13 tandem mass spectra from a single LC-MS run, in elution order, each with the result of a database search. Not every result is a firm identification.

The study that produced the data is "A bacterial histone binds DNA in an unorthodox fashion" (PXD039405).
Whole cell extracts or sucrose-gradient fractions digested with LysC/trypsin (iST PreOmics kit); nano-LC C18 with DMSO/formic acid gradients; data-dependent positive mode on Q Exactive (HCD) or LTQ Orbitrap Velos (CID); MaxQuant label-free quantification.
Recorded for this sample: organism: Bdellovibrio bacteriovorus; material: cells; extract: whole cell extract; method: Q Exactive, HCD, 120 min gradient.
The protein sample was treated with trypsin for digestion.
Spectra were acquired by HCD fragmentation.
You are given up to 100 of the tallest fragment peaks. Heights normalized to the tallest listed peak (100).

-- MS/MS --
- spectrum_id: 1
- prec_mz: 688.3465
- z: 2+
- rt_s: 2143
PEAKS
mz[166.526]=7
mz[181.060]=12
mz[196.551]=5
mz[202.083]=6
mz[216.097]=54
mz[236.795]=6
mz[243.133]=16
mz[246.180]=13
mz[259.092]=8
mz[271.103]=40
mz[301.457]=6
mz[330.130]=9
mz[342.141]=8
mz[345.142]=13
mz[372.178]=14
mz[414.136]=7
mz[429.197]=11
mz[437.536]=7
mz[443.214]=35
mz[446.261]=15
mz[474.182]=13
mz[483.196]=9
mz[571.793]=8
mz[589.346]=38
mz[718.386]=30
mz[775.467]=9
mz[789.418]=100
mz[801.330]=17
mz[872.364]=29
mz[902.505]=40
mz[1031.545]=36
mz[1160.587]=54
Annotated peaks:
y7 789.418
b2 216.097
y10 1160.587
y8 902.505
y5 589.346
y9 1031.545
EEIA internal 443.214
y6 718.386
EI internal 243.133
EEI internal 372.178
b3 345.142
b4 474.182
y10-18^2 571.793
EE internal 259.092
Candidates:
* SQEEIAESK[+57.0215]AAR	0.70
* another sequence or form	0.30
Observed mass: 1374.678 Da

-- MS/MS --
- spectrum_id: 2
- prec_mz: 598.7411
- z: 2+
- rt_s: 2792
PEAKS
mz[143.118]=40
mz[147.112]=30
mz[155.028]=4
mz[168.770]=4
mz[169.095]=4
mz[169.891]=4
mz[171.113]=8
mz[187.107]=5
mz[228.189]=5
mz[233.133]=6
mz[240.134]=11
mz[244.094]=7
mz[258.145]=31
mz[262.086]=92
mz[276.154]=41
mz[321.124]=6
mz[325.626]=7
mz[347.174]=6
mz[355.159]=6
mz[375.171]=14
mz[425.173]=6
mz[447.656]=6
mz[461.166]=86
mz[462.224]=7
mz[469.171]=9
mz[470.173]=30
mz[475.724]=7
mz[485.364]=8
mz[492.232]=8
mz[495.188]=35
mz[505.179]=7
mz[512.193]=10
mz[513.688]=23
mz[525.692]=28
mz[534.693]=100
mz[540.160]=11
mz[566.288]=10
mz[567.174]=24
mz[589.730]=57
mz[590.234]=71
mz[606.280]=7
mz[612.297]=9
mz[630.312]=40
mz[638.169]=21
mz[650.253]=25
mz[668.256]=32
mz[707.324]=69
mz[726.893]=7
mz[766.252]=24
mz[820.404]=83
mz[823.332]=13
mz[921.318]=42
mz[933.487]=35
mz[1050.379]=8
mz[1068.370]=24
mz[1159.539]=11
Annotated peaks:
precursor-17^2 590.234
precursor-18^2 589.730
b9 921.318
y2 276.154
y6 630.312
a2 143.118
y2-18 258.145
y1 147.112
b5 567.174
y9^2 513.688
PAA internal 240.134
y6-18 612.297
b2 171.113
b10 1050.379
y4 462.224
y9-17^2 505.179
y8-18^2 447.656
DPAA internal 355.159
Candidates:
* GLNEDPAADEK and a calcium ion in place of two protons (+37.947 Da), position not fixed by the fragments	0.90
Observed mass: 1195.468 Da

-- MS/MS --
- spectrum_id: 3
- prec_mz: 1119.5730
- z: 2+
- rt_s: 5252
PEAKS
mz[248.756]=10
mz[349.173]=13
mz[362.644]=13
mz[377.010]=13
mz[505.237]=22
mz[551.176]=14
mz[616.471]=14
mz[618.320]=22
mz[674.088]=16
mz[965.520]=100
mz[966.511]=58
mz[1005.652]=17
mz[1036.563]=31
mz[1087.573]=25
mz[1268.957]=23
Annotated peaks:
y8 965.520
y9 1036.563
y4 505.237
y5 618.320
Candidates:
* IAVAGGQENM[+15.9949]TLAPHLLENSR with an M+1 precursor	0.60
* another sequence or form	0.40
Observed mass: 2237.131 Da (M+1 peak)

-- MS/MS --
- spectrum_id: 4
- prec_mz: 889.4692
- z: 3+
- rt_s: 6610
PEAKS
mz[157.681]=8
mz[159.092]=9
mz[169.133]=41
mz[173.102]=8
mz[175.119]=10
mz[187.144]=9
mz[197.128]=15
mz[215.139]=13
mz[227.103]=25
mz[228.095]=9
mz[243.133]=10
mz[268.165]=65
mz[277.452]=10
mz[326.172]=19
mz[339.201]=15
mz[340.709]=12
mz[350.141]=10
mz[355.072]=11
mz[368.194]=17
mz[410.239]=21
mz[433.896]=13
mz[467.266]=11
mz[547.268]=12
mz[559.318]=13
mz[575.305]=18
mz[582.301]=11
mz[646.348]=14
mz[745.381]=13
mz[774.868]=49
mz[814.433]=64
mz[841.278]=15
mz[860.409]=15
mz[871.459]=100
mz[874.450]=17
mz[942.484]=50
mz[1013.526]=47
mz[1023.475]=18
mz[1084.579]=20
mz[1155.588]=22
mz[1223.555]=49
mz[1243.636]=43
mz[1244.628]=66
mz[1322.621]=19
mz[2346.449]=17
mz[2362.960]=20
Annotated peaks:
y9 871.459
b12+i 1244.628
APV internal 268.165
y8 814.433
y10 942.484
y11 1013.526
b12 1243.636
y13 1155.588
PVAAA internal 410.239
y12 1084.579
b3-18 326.172
y5 575.305
AAPV internal 339.201
b2-18 197.128
y6 646.348
b2 215.139
LE internal 243.133
a2 187.144
W immonium 159.092
Candidates:
* TLEEKWGVSAAAPVAAAAAGPAAAVEEK with an M+1 precursor	0.90
Monoisotopic mass: 2664.3759 Da; Matched intensity: 58%; Bonds covered: 10 of 27; Observed mass: 2665.386 Da (M+1 peak); Residues whose order the peaks leave open: T1-L2, E3-A12, P13-A15, P21-A22, A24-K28

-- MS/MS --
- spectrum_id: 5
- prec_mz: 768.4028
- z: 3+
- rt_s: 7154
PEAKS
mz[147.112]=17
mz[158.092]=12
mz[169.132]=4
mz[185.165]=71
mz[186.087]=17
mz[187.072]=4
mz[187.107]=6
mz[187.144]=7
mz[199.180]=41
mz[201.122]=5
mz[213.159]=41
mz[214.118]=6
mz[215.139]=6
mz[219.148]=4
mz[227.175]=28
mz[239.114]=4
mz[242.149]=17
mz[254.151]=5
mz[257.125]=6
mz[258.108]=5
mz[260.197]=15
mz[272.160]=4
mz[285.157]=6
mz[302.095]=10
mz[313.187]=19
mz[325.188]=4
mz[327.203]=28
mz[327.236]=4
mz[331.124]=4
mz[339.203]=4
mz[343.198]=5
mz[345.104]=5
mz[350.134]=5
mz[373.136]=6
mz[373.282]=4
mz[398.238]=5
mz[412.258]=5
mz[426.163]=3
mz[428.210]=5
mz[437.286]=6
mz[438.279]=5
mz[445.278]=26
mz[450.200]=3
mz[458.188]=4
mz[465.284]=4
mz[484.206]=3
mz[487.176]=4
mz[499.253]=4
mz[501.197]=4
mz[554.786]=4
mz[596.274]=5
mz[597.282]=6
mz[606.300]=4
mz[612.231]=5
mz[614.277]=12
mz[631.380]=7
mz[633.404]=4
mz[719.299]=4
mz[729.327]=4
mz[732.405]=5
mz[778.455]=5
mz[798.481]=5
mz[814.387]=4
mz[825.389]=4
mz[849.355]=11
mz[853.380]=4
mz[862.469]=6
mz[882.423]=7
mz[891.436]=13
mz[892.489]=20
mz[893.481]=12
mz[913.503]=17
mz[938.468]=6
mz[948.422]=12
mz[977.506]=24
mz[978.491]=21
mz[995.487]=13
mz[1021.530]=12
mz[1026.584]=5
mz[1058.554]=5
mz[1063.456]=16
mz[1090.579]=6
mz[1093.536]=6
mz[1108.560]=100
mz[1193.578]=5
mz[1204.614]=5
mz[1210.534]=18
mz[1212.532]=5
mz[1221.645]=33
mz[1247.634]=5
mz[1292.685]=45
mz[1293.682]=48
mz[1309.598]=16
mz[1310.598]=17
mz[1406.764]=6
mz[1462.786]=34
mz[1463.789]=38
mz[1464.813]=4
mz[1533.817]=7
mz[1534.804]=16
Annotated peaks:
y9 1108.560
a2 185.165
y11+i 1293.682
y11 1292.685
b2 213.159
y13+i 1463.789
y13 1462.786
y10 1221.645
b3 327.203
y4 445.278
y7 892.489
AAGL internal 313.187
AGL internal 242.149
y1 147.112
y2 260.197
y8 1021.530
ADD internal 302.095
y14 1533.817
y5 631.380
AADD internal 373.136
VNA internal 285.157
NAA internal 257.125
AIS-18 internal 254.151
b4 398.238
y10-17 1204.614
AAD internal 258.108
y9^2 554.786
AIS internal 272.160
SEN internal 331.124
Candidates:
* IVNAADDAAGLAISENFK[+58.0055]GQLK	0.75
* another sequence or form	0.25
Observed mass: 2302.187 Da

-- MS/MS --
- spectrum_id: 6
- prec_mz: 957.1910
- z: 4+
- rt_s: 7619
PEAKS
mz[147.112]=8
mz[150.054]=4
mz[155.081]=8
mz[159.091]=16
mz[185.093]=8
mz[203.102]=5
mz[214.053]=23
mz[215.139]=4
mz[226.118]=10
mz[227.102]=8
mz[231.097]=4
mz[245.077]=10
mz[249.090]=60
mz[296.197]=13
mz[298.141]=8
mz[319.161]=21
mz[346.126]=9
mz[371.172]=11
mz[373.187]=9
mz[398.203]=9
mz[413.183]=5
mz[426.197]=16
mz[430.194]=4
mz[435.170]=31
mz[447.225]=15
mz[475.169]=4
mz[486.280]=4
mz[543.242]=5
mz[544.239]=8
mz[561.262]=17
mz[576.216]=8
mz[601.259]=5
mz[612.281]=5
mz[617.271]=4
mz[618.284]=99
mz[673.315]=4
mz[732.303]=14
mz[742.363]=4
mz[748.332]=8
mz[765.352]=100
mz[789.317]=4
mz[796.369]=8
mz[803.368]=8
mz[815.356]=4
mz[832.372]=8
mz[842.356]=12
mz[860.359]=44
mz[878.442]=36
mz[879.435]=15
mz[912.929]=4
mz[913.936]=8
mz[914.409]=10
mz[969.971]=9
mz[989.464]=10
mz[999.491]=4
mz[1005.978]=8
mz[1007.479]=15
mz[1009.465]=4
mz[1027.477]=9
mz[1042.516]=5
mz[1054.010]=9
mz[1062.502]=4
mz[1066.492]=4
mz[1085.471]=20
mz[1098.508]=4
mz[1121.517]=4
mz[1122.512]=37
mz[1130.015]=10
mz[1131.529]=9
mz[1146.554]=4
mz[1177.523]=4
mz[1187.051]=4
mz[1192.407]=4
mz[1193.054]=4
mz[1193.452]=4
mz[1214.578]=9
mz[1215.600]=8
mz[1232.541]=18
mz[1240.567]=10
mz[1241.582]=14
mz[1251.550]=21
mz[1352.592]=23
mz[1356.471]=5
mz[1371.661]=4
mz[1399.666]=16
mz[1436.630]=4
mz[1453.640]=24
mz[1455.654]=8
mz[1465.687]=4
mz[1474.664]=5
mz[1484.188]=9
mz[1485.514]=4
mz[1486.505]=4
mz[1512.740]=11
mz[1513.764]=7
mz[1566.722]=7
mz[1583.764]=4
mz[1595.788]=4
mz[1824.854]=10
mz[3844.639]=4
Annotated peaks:
y7 765.352
y6 618.284
b2 249.090
b8 860.359
y10 1122.512
y8 878.442
b3 435.170
y13 1453.640
y12 1352.592
y11 1251.550
y3 319.161
b11 1085.471
b12 1232.541
y5 561.262
W immonium 159.091
PEAGA internal 426.197
y9 1007.479
y4 447.225
b6 732.303
b8-18 842.356
b3-64 371.172
y9-18 989.464
y23^2 1240.567
b22^2 1130.015
ED internal 245.077
GAP internal 226.118
PGAF internal 373.187
TED internal 346.126
y7-17 748.332
y5-17 544.239
y1 147.112
PG internal 155.081
PEA internal 298.141
b2-64 185.093
PE internal 227.102
y14 1566.722
y6-17 601.259
y28-17^2 1474.664
TT internal 203.102
WPE internal 413.183
TEDE internal 475.169
IT internal 215.139
y13-17 1436.630
b7 789.317
y11-18^2 617.271
y4-17 430.194
TE internal 231.097
y32^3 1098.508
Candidates:
* TM[+15.9949]WPEAGAPGAFIAVDRN[+0.9840]GDGQITTEDELFGNQGDK with an M+1 precursor	0.85
* another sequence or form	0.15
Monoisotopic mass: 3823.7272 Da; Matched intensity: 70%; Bonds covered: 22 of 35; Observed mass: 3824.735 Da (M+1 peak); Residues whose order the peaks leave open: T1-M2, E5-A6, P9-A11, A14-Q22, G34-D35

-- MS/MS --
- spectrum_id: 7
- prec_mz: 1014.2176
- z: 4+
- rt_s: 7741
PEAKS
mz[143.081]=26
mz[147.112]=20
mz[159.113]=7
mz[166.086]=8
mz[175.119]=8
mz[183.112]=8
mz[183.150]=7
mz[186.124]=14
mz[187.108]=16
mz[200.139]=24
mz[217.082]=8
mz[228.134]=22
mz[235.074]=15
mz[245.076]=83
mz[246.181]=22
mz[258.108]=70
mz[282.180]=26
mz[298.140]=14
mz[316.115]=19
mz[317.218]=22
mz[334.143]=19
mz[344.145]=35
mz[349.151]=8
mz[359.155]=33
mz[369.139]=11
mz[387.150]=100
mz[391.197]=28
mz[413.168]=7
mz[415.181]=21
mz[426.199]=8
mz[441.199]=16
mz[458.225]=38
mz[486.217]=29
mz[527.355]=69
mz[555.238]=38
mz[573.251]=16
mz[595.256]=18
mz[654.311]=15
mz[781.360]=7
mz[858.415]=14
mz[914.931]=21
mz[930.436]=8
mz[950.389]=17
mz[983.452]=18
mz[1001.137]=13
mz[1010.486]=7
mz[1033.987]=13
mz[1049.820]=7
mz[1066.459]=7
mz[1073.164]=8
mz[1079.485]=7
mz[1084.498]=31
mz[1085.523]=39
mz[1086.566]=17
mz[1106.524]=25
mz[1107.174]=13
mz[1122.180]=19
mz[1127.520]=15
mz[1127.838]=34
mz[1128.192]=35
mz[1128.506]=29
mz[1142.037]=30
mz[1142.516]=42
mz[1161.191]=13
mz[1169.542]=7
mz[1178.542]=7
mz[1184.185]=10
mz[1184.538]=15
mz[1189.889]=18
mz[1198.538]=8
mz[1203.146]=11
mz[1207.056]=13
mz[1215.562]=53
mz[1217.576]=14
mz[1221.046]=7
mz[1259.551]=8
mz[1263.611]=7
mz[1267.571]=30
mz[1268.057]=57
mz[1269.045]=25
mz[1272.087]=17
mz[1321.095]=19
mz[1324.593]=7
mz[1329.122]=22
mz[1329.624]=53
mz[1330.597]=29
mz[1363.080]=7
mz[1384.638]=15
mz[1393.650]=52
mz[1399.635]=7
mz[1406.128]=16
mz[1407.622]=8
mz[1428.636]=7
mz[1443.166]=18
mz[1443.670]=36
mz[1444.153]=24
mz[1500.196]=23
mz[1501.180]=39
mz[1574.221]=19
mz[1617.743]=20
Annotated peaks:
b4 387.150
b3 258.108
y5 527.355
y20^2 1215.562
y22^2+i 1329.624
y23^2 1393.650
a5 458.225
b6-18 555.238
y24^2+i 1443.670
DEV internal 344.145
a4 359.155
y18^2 1084.498
y19^2 1142.037
b5 486.217
b2 143.081
PLA internal 282.180
y25^2 1500.196
y3 317.218
y22^2 1329.122
y2 246.181
ADEV internal 415.181
y15^2 914.931
y1 147.112
ADE internal 316.115
SVM[+15.9949] internal 334.143
y16^2 983.452
y24^2 1443.166
y21^2 1272.087
b6 573.251
b7-18 654.311
y28^3 1127.520
y23-18^2 1384.638
y17^2 1033.987
y20-17^2 1207.056
b4-18 369.139
SFN internal 349.151
y3^2 159.113
Candidates:
* AADEVSVM[+15.9949]SFNVENLFDTTHDENRNDYTYMPLAVK with an M+2 precursor	0.90
* AADEVSVM[+15.9949]SFN[+0.9840]VENLFDTTHDENRNDYTYMPLAVK with an M+1 precursor	0.05
Monoisotopic mass: 4050.8252 Da; Matched intensity: 50%; Bonds covered: 21 of 34; Observed mass: 4052.841 Da (M+2 peak); Residues whose order the peaks leave open: M8-F10, D21-M30, P31-L32

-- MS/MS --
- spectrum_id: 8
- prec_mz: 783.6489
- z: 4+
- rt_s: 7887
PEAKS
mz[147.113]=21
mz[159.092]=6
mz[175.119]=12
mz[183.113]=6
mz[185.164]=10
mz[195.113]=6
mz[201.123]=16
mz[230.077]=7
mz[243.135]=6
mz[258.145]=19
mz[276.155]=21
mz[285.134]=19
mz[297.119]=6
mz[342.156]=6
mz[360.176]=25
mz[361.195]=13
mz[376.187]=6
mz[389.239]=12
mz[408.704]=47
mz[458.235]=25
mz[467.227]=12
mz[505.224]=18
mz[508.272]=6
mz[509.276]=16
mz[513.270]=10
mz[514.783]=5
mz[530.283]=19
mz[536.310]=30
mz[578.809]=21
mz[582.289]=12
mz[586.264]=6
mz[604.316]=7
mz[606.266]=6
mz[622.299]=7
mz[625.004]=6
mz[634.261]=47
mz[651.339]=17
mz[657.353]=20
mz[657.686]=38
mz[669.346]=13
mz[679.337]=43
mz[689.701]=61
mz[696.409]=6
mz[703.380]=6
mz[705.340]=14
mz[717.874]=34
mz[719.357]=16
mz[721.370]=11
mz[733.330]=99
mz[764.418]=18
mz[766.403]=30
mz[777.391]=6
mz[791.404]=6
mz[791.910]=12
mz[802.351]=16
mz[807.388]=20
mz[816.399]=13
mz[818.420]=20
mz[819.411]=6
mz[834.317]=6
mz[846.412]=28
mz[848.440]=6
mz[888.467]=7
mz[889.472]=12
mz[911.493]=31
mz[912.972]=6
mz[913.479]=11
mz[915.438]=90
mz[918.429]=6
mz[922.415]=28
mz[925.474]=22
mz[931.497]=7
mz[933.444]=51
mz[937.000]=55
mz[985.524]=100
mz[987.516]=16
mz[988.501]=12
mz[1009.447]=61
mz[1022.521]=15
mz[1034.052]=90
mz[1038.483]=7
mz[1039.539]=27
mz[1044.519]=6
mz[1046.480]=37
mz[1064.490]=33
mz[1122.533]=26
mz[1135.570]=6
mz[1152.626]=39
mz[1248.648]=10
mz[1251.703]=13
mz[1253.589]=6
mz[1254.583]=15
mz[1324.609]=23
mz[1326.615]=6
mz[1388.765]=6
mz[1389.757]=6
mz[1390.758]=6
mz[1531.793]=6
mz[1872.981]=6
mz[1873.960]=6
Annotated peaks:
y18^2 985.524
b6 733.330
b8-18 915.438
y19^2 1034.052
y19^3 689.701
y17^2 937.000
b8 933.444
b5 634.261
y9 1152.626
y18^3+i 657.686
b9-18 1046.480
b9 1064.490
y7 911.493
y4 536.310
b7 846.412
y8 1039.539
y1 147.113
y2 276.155
y18^3 657.353
a7 818.420
y2-18 258.145
b2 285.134
b4 505.224
y6 764.418
y5 651.339
IS internal 201.123
y8-17 1022.521
a6 705.340
y10 1251.703
b8^2 467.227
y3 389.239
y16^2 888.467
y11+2i 1390.758
b3 342.156
y17^3 625.004
y17 1872.981
PP internal 195.113
LE internal 243.135
y11+i 1389.757
y11 1388.765
IS-18 internal 183.113
a5 606.266
FLD internal 376.187
Candidates:
* FHGYEVISMPPPSSGGVHVIQFLDFLEK with an M+1 precursor	0.99
Monoisotopic mass: 3129.5634 Da; Matched intensity: 59%; Bonds covered: 22 of 27; Observed mass: 3130.566 Da (M+1 peak); Residues whose order the peaks leave open: F1-H2, S13-V17

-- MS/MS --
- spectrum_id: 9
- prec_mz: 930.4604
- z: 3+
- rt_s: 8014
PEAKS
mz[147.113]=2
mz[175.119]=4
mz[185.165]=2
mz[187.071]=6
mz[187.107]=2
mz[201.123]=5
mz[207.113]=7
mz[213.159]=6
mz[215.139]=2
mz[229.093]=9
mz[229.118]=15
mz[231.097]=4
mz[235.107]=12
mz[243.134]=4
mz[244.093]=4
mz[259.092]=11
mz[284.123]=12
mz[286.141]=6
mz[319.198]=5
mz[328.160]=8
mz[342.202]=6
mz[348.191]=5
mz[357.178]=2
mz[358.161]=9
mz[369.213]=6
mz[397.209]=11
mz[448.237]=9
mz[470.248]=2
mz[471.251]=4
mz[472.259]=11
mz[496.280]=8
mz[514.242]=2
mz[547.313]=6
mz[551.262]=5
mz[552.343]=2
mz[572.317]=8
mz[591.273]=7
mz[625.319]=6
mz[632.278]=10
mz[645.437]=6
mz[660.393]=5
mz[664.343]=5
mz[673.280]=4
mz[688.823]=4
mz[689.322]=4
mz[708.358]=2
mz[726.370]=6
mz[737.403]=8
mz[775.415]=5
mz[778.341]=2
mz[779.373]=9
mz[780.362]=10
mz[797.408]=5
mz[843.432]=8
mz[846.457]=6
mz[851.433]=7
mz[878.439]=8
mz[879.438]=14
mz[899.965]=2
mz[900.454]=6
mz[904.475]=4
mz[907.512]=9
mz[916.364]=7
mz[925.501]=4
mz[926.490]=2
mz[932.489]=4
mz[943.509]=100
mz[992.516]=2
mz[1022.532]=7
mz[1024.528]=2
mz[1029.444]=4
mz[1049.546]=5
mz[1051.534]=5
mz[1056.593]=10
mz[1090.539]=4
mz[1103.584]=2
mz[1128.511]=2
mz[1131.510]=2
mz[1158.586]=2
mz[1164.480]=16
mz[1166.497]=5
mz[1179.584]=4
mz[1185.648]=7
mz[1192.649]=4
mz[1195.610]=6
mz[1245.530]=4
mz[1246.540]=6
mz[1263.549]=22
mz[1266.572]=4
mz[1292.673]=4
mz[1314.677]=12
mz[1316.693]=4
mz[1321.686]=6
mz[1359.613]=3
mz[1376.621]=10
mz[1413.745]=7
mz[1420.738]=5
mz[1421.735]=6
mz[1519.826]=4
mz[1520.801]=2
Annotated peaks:
y9 943.509
b12 1263.549
b11 1164.480
IN[+0.9840] internal 229.118
b2 235.107
PAD internal 284.123
y12 1314.677
IPAD internal 397.209
EE internal 259.092
y9^2 472.259
b13 1376.621
y10 1056.593
VEE internal 358.161
y4 448.237
PADLV internal 496.280
y13 1413.745
b5 591.273
a2 207.113
PADLVE internal 625.319
VL internal 213.159
y8 846.457
b12-18+i 1246.540
LVE internal 342.202
GE internal 187.071
y5 547.313
b3 348.191
y3 319.198
y2-17 201.123
y7 775.415
y6 660.393
b12-18 1245.530
N[+0.9840]Q internal 244.093
EI internal 243.134
y9-18 925.501
ET internal 231.097
b13-17 1359.613
EI-28 internal 215.139
y1 147.113
y9-17 926.490
IN[+0.9840]Q internal 357.178
VL-28 internal 185.165
Candidates:
* AYIN[+0.9840]QGESGENVLVEEIPADLVETAK	0.70
* AYINQ[+0.9840]GESGENVLVEEIPADLVETAK	0.15
* AYINQGESGEN[+0.9840]VLVEEIPADLVETAK	0.05
Observed mass: 2788.359 Da

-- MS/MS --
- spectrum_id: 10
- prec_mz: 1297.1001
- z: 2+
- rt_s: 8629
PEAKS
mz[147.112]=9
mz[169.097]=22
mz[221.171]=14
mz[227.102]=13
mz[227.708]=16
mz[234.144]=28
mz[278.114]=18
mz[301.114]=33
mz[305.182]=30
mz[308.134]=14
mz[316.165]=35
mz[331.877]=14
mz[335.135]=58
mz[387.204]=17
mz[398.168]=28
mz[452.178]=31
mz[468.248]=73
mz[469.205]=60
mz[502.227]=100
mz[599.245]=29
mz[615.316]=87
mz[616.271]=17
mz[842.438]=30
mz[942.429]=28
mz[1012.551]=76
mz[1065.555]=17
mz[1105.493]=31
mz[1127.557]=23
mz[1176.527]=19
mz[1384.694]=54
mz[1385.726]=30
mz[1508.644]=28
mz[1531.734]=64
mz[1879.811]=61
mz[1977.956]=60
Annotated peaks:
PAFAD internal 502.227
y5 615.316
y9 1012.551
y4 468.248
y13 1531.734
y17 1977.956
b5 469.205
y12 1384.694
PAF internal 316.165
b3 301.114
b5-17 452.178
y7 842.438
y3 305.182
b6-17 599.245
b4 398.168
y2 234.144
y10 1127.557
PA internal 169.097
PAFA internal 387.204
b6 616.271
y1 147.112
Candidates:
* DANPAFADLM[+15.9949]FEQN[+0.9840]GLNLFYASK	0.98
Monoisotopic mass: 2592.1843 Da; Matched intensity: 72%; Bonds covered: 14 of 22; Observed mass: 2592.186 Da; Residues whose order the peaks leave open: D1-N3, A7-M10, E12-Q13, G15-L16, N17-L18

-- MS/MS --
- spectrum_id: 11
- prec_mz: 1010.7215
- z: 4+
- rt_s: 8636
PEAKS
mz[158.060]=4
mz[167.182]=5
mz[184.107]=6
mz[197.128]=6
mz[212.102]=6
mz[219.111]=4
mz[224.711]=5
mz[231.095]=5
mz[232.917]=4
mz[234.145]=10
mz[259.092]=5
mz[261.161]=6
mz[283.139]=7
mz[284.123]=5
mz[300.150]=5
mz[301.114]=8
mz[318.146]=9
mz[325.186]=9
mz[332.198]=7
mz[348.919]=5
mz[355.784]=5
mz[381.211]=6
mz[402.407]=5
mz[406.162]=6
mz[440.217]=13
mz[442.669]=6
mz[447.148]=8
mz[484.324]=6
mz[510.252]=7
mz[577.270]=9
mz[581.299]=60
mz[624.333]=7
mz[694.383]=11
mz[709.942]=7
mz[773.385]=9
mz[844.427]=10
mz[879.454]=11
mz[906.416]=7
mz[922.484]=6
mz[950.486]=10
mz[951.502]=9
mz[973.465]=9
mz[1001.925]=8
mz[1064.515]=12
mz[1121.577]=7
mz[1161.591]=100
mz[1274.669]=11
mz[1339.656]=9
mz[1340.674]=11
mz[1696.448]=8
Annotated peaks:
y11 1161.591
y5 581.299
PVQD internal 440.217
y12 1274.669
y6 694.383
y8 879.454
y9 950.486
y2 234.145
b8 844.427
b3 318.146
b7 773.385
PVQ internal 325.186
b9 973.465
NGE internal 301.114
y4 510.252
PNA internal 283.139
AFL internal 332.198
PVQDLA internal 624.333
y3 381.211
FEE internal 406.162
PN-28 internal 184.107
PN internal 212.102
PV internal 197.128
FL internal 261.161
EE internal 259.092
AF internal 219.111
Candidates:
* GYPVQDLAENC[+57.0215]SFEEVAFLMYNGELPNAGQLAEFSK with an M+2 precursor	0.75
* GYPVQDLAENC[+57.0215]SFEEVAFLMYN[+0.9840]GELPNAGQLAEFSK with an M+1 precursor	0.10
Observed mass: 4038.857 Da (M+2 peak)

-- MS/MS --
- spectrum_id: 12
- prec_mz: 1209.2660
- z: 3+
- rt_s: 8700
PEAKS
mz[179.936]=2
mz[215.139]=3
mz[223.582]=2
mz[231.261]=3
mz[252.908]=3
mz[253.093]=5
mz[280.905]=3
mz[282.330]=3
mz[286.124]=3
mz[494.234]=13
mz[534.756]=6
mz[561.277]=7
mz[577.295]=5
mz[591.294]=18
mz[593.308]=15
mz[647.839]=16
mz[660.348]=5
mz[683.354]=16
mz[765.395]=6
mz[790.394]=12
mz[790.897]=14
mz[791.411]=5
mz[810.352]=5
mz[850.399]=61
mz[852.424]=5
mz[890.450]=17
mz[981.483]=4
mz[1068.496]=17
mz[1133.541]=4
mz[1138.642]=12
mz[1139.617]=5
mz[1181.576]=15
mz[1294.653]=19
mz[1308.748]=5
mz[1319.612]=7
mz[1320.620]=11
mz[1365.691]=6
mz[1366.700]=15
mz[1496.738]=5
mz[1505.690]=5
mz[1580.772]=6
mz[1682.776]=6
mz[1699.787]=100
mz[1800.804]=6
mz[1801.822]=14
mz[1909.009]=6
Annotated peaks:
y16 1699.787
y16^2 850.399
b13 1294.653
b12^2 591.294
b11 1068.496
y8 890.450
b14^2 683.354
b13^2 647.839
b6 593.308
b12 1181.576
b14+i 1366.700
b16-18^2+i 790.897
y17+i 1801.822
b5 494.234
b16-18^2 790.394
y12+i 1320.620
y5 561.277
y12 1319.612
y16-17 1682.776
b8 765.395
b11^2 534.756
y17 1800.804
b14 1365.691
b15 1496.738
y6 660.348
b2 253.093
y14 1505.690
b9 852.424
y11 1133.541
TL internal 215.139
Candidates:
* DHGALVTASTDLLAMTLLTPPGEWGADMVVGNSQR with an M+2 precursor	0.99
Monoisotopic mass: 3622.7760 Da; Matched intensity: 86%; Bonds covered: 18 of 34; Observed mass: 3624.776 Da (M+2 peak); Residues whose order the peaks leave open: D1-H2, G3-L5, T7-A8, T10-D11, T16-L18, G22-E23, G25-D27, M28-V29, G31-R35

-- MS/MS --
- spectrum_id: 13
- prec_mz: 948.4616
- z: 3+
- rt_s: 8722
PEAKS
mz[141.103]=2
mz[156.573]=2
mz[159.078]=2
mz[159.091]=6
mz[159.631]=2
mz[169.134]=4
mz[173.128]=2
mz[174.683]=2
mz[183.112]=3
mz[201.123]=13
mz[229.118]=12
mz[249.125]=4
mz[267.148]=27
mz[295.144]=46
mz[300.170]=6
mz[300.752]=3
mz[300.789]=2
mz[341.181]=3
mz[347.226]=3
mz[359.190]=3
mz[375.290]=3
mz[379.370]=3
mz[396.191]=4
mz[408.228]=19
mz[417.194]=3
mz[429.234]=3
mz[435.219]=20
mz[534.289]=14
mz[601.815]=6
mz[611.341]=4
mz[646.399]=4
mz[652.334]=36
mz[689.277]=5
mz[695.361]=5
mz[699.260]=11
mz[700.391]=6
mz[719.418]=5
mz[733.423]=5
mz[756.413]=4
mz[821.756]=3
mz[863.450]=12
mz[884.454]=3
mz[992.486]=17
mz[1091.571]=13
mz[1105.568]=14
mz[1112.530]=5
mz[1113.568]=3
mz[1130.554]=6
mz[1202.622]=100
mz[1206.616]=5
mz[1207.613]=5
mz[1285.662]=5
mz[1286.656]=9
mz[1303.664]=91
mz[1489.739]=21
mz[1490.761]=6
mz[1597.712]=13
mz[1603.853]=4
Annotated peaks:
y5 435.219
y10 992.486
y6 534.289
y11 1105.568
a2 201.123
y15 1597.712
b2 229.118
y9 863.450
b7 700.391
b6-18 611.341
b4 429.234
Candidates:
* DLISSLAM[+15.9949]SNPVFDDDIESEIVGGSSK with an M+2 precursor	0.85
* another sequence or form	0.15
Monoisotopic mass: 2840.3274 Da; Matched intensity: 20%; Bonds covered: 9 of 26; Observed mass: 2842.363 Da (M+2 peak); Residues whose order the peaks leave open: D1-L2, I3-S4, S5-A7, M8-V12, F13-D16, S19-I21, G23-K27